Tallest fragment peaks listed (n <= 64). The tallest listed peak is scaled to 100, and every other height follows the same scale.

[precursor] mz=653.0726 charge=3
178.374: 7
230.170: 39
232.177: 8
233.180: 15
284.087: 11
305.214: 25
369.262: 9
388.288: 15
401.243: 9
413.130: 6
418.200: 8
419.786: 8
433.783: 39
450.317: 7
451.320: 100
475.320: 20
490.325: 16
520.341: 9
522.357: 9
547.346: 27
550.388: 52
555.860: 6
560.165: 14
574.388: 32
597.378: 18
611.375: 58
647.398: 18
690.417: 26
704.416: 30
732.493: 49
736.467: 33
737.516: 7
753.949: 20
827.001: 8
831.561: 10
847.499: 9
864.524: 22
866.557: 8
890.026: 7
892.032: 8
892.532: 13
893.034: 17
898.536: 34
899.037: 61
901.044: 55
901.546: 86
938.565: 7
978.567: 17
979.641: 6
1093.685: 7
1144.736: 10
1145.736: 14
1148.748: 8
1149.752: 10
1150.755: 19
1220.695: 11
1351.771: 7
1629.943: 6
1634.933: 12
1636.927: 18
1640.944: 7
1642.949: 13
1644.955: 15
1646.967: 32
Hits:
- [+304.2071]-K[+304.2071]EINQWVK[+304.2071] 0.99
PTMs: a TMTpro tag on the N-terminus, a TMTpro tag on K1 and a TMTpro tag on K8; Calculated monoisotopic mass: 1956.1978 Da; Mass error: -0.9 ppm; Backbone bonds with an ion: 7 of 7; Neutral mass: 1956.196 Da
Annotated peaks: y1 at 451.320, y2 at 550.388, y3 at 736.467, y4 at 864.524, y5 at 978.567, y7 at 1220.695, b1 at 737.516, b1²⁺ at 369.262, b2 at 866.557, b2²⁺ at 433.783, b3 at 979.641, b3²⁺ at 490.325, b4 at 1093.685, b4²⁺ at 547.346, b5²⁺ at 611.375, b6²⁺ at 704.416, b7²⁺ at 753.949, y4-NH3 at 847.499, precursor-NH3³⁺ at 647.398, cleaved tag at 305.214

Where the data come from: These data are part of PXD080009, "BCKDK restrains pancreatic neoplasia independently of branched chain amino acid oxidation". This one is from Mus musculus. Experimental condition: material: pancreas tissue; extract: phosphopeptide enrichment (Fe-NTA). Proteins were cut into peptides with trypsin. Data were collected with HCD fragmentation on Orbitrap Fusion Lumos.